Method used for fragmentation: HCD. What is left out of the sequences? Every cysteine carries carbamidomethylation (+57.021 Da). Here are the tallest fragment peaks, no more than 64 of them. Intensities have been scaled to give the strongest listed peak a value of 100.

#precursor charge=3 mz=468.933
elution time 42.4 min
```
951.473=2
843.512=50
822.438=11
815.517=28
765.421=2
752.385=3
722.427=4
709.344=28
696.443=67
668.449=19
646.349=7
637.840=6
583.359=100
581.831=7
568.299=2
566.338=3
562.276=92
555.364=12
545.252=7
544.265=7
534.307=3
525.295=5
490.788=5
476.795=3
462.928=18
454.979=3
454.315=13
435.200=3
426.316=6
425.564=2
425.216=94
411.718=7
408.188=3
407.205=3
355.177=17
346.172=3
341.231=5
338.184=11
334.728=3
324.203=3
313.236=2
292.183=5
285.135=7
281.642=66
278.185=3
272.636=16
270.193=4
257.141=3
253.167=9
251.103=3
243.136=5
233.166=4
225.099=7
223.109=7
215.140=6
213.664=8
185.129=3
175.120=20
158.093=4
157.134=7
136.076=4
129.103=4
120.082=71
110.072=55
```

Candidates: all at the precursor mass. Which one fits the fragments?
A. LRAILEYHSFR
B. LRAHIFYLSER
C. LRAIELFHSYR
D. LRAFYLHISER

C, that is, LRAIELFHSYR.

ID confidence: almost certain, 99%
Assignments:
* 110.072 = imm(H)
* 120.082 = imm(F)
* 136.076 = imm(Y)
* 157.134 = internal AI-CO
* 158.093 = y_1-NH3
* 175.120 = y_1
* 185.129 = internal AI
* 215.140 = internal IE-CO
* 223.109 = internal SY-CO
* 225.099 = internal HS
* 243.136 = internal IE
* 251.103 = internal SY
* 253.167 = b_2-NH3
* 257.141 = internal FH-CO
* 270.193 = b_2
* 272.636 = y_4-H2O++
* 281.642 = y_4++
* 285.135 = internal FH
* 292.183 = b_5++
* 313.236 = a_3
* 324.203 = b_3-NH3
* 338.184 = y_2
* 341.231 = b_3
* 346.172 = y_5-H2O++
* 355.177 = y_5++
* 407.205 = y_3-H2O
* 408.188 = y_3-NH3
* 411.718 = y_6++
* 425.216 = y_3
* 454.315 = b_4
* 462.928 = p-H2O+++
* 490.788 = b_8++
* 525.295 = b_9-H2O++
* 534.307 = b_9++
* 544.265 = y_4-H2O
* 545.252 = y_4-NH3
* 555.364 = a_5
* 562.276 = y_4
* 566.338 = b_5-NH3
* 568.299 = y_9++
* 583.359 = b_5
* 637.840 = y_10-NH3++
* 646.349 = y_10++
* 668.449 = a_6
* 696.443 = b_6
* 709.344 = y_5
* 815.517 = a_7
* 843.512 = b_7
* 951.473 = y_7